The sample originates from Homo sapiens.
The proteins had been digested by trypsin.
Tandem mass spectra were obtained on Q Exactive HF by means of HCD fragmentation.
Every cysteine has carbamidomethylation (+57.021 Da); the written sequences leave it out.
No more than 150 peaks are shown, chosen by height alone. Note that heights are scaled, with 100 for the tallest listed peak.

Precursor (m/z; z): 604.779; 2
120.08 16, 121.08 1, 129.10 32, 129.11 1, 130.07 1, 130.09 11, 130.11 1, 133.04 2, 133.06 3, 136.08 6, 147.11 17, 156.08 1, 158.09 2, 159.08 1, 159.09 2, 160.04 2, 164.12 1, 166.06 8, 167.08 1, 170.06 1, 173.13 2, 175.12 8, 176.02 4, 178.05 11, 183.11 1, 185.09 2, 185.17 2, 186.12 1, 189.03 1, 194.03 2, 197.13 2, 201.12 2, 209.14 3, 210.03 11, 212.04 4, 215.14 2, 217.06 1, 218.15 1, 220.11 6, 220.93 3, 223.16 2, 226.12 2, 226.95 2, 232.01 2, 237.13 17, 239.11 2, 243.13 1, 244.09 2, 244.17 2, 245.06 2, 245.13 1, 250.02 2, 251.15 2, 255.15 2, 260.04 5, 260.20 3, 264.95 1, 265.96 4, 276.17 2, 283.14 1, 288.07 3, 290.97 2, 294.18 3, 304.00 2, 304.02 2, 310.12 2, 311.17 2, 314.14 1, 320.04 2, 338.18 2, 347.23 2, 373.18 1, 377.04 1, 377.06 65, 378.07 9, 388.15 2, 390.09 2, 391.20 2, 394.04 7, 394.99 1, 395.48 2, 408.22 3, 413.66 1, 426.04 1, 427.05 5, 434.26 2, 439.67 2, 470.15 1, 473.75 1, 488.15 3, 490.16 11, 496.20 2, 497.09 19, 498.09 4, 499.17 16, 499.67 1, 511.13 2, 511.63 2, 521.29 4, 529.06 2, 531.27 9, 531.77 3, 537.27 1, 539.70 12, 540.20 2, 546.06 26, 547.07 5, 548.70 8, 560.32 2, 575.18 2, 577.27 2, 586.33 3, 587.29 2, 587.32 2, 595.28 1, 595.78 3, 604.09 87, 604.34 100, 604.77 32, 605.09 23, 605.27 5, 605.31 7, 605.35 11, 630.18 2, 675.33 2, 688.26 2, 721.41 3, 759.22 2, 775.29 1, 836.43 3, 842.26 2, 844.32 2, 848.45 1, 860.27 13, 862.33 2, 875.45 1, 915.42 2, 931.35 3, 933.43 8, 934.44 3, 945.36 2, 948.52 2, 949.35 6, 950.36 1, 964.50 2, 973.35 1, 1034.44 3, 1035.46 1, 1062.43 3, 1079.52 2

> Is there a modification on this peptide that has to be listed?
Modified: yes (oxidation on M1 and dehydration on D2).

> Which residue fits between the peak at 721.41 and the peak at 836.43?
The spacing comes out at 115.02. That corresponds to aspartate (D), residue mass 115.03.

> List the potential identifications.
M[+15.9949]D[-18.0106]QDSLSSSLK
P(correct): 90%
Competing matches: -

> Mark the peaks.
  147.11 y1+
  260.20 y2+
  347.23 y3+
  434.26 y4+
  521.29 y5+
  721.41 y7+
  836.43 y8+
  964.50 y9+
  531.27 y10++
  245.06 b2+
  488.15 b4+
  575.18 b5+
  688.26 b6+
  775.29 b7+
  862.33 b8+
  949.35 b9+
  129.10 y1-H2O+
  130.09 y1-NH3+
  473.75 y9-H2O++
  844.32 b8-H2O+
  931.35 b9-H2O+
  217.06 a2+
  595.78 parent-H2O++
  604.77 parent++
  531.77 y10++ 13C
  605.27 parent++ 13C
  950.36 b9+ 13C